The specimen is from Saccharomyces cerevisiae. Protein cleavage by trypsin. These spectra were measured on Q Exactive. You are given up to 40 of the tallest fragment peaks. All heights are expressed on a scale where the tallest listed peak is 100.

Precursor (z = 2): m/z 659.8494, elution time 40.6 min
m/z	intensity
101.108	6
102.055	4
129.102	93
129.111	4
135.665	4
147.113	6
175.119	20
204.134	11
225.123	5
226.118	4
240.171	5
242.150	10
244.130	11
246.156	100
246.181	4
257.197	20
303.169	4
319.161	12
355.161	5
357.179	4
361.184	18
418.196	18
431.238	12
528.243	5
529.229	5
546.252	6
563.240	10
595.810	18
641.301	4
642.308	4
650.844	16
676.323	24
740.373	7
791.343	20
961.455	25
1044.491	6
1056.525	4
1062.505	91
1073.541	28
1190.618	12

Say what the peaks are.
y1 +R 175.12
y2 +A 246.16
y3 +D 361.18
y5 +SD 563.24
y6 +I 676.32
y7 +D 791.34
y9 +GL 961.46
y10 +T 1062.51
y11 +K 1190.62
y11++ 595.81
b2 +KK 257.20
b10 1073.54
y10-H2O 1044.49
b2-NH3 240.17
b10-NH3 1056.53
a1 101.11
parent-H2O++ 650.84

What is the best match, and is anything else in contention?
KKTGLDISDDAR
Certainty: 99%